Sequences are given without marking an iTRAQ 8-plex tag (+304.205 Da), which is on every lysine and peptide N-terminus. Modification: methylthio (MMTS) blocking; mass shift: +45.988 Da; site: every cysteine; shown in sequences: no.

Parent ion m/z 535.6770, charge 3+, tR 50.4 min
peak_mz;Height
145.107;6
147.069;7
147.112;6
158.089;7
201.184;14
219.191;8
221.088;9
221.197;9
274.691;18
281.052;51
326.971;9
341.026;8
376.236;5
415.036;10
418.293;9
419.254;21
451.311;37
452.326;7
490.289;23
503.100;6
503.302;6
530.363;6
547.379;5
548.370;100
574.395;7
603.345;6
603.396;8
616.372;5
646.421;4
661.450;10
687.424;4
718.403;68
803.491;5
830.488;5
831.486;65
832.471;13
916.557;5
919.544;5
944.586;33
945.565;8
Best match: NALDLLLPK (0.99)
Modified residues: only the fixed ones
Calculated monoisotopic mass: 1604.0123 Da
Precursor mass error: -1.9 ppm
Bond coverage: 7 of 8
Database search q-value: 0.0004
Residues whose order the peaks leave open: L3-D4
Ions assigned:
* 451.31 = y1
* 548.37 = y2
* 274.69 = y2++
* 661.45 = y3
* 419.25 = b1
* 490.29 = b2
* 718.40 = b4
* 831.49 = b5
* 944.59 = b6
* 530.36 = y2-H2O
* 803.49 = a5

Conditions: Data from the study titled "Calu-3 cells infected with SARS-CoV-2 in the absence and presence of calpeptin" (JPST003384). The sample was taken from Homo sapiens. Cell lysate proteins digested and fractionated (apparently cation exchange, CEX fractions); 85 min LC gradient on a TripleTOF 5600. Experimental condition: strain: Calu-3; material: cells. Peptides were generated by digestion with trypsin. Note that the instrument was TripleTOF 5600.